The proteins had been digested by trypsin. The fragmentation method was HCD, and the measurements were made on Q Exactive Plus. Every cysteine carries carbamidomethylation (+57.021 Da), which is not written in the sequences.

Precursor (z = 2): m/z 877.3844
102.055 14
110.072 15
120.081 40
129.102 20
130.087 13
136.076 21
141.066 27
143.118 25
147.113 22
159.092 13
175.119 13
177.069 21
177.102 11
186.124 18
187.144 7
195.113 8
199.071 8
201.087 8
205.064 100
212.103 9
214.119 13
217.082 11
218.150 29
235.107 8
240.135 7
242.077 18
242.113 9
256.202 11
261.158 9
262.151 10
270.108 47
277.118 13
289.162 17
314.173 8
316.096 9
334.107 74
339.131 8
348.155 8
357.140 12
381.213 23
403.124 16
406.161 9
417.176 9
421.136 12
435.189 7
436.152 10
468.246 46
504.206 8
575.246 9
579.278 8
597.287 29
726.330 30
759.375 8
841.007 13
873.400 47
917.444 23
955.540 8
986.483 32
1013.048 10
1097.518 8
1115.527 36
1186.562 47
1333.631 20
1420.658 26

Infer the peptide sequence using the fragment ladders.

Precursor m/z 877.3844 at 2+ works out to 1752.754 Da neutral mass.

The y ladder begins at 19.018 (water plus a proton) and is read from the C-terminus:
y1 147.113: +128.095 = K
y2 218.150: +71.037 = A
y3 381.213: +163.063 = Y
y4 468.246: +87.033 = S
y5 597.287: +129.041 = E
y6 726.330: +129.043 = E
y7 873.400: +147.070 = F
y8 986.483: +113.083 = L/I
y9 1115.527: +129.044 = E
y10 1186.562: +71.035 = A
y11 1333.631: +147.069 = F
y12 1420.658: +87.027 = S
Subtracting the last y ion from MH+: 333.10 = possibly M(+15.99) + W

b-ion ladder, read starting at the N-terminus, from a single proton (1.007):
b2 205.064: +204.057 = possibly G + M(+15.99)
b3 334.107: +129.043 = E
b4 421.136: +87.029 = S

Partial sequence: [204.057]ESFAELFEESYAK. L is written for L/I.

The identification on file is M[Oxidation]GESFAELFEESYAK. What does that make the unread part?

204.057 Da is M[Oxidation]G, whose residues add up to 204.057.
Peptide mass: 1752.755 Da (calculated).

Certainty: high, 99%
Interpreted peaks:
E immonium: 102.055
F immonium: 120.081
y1-H2O+: 129.102
y1-NH3+: 130.087
Y immonium: 136.076
b2-CH4SO+: 141.066
y1+: 147.113
a2+: 177.069
internal ES-H2O: 199.071
internal AE: 201.087
b2+: 205.064
internal ES: 217.082
y2+: 218.150
internal SF: 235.107
internal LF: 261.158
b3-CH4SO+: 270.108
internal FE: 277.118
internal AEL: 314.173
b3-H2O+: 316.096
b3+: 334.107
internal FAE: 348.155
b4-CH4SO+: 357.140
y3+: 381.213
b4-H2O+: 403.124
internal FEE: 406.161
b4+: 421.136
internal ESFA: 435.189
y4+: 468.246
b5-CH4SO+: 504.206
b6-CH4SO+: 575.246
y5-H2O+: 579.278
y5+: 597.287
y6+: 726.330
y7+: 873.400
y8+: 986.483
y9-H2O+: 1097.518
y9+: 1115.527
y10+: 1186.562
y11+: 1333.631
y12+: 1420.658